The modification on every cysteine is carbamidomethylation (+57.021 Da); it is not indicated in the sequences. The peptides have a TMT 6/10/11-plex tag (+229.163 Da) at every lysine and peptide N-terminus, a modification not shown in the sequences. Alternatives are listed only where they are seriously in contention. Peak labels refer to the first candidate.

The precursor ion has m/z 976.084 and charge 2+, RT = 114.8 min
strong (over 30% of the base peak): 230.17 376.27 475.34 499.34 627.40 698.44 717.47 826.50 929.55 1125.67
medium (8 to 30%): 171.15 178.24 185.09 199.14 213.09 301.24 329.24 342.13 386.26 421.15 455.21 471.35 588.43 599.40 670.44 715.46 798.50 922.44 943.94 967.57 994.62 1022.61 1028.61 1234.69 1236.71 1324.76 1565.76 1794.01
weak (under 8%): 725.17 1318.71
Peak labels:
376.27  y1
475.34  y2
588.43  y3
717.47  y4
929.55  y6
1028.61  y7
1125.67  y8
1324.76  y10
329.24  b1
386.26  b2
499.34  b3
627.40  b4
698.44  b5
826.50  b6
1022.61  b8
1234.69  b10
1236.71  y9-NH3
301.24  a1
471.35  a3
599.40  a4
670.44  a5
798.50  a6
994.62  a8
967.57  precursor-NH3(2+)
185.09  internal-PD-CO
213.09  internal-PD
342.13  internal-PDE
455.21  internal-PDEI
230.17  tag ion
Assignment: VGLQAQPVPDEIVK (confidence 0.99)
Explained intensity: 87% | From protein: Ankyrin 3 (ANK3, A0ABI7YPN3) | Protein positions: 1187-1200 | Observed mass: 1950.153 Da

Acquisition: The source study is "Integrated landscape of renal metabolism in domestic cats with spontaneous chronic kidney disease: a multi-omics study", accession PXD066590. Source species: Felis catus. Sample details: material: kidney cortex. Proteins were subjected to digestion with trypsin. Instrument used: Orbitrap Fusion Lumos.